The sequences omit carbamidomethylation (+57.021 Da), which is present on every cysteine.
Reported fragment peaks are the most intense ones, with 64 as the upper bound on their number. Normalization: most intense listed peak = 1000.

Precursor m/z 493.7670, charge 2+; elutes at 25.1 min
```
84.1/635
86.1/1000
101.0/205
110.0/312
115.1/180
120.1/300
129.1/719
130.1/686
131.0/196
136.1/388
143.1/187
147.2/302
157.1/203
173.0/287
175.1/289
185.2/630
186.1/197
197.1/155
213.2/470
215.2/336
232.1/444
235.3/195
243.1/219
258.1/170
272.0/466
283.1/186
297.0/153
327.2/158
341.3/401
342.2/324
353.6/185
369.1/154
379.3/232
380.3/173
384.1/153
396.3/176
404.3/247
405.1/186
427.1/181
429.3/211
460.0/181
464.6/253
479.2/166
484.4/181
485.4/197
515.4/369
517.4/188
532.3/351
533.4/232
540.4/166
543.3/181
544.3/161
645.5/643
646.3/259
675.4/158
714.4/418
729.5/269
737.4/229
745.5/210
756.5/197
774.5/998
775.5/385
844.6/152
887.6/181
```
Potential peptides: {"VIELQGDGR": "50%", "VLELQGDGR": "50%"}
Mass alone cannot separate the I and L versions.
Observed mass: 985.519 Da
Assignments, assuming the first: immonium L/I = 86.1, y1-H2O = 157.1, y1 = 175.1, a2 = 185.2, b2 = 213.2, y2 = 232.1, y4 = 404.3, y5 = 532.3, y6 = 645.5, b7-H2O = 737.4, y7 = 774.5, y7 iso1 = 775.5, y8 = 887.6

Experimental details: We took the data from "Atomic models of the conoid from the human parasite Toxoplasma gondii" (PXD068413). Taxon: Toxoplasma gondii. Cleaved with trypsin. MS instrument: Orbitrap Eclipse. Low-resolution MS/MS; allow 0.5 m/z on fragment masses.